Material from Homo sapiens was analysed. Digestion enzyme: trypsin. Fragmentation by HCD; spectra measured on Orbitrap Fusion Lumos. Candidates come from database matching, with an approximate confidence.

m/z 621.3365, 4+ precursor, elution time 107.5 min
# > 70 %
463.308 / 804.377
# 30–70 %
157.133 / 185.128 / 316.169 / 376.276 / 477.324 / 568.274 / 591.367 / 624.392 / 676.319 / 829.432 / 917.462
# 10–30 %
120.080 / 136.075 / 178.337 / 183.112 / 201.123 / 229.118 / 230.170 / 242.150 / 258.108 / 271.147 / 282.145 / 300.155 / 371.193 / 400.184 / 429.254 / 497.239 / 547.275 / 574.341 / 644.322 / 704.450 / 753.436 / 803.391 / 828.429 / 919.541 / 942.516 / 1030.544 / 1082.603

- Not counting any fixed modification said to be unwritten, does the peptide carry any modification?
  Yes, a TMT 6/10/11-plex tag on the N-terminus, deamidation on N1 and a TMT 6/10/11-plex tag on K17.

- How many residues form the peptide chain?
  17 amino acid residues.

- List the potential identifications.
  (+229.16)-N(+0.98)MAEQIIQEIYSQIQSK(+229.16) 0.95

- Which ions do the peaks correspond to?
  804.377	b5
463.308	y2
591.367	y3
376.276	y1
917.462	b6
676.319	b4
547.275	b3
704.450	y4
1030.544	b7
136.075	Imm-Y
258.108	int EQ
242.150	int QI
230.170	intact tag
919.541	y6
371.193	int EQI
574.341	y3-NH3
1082.603	y7

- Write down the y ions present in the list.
  y1, y2, y3, y4, y6 and y7.

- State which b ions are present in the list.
  b3, b4, b5, b6 and b7.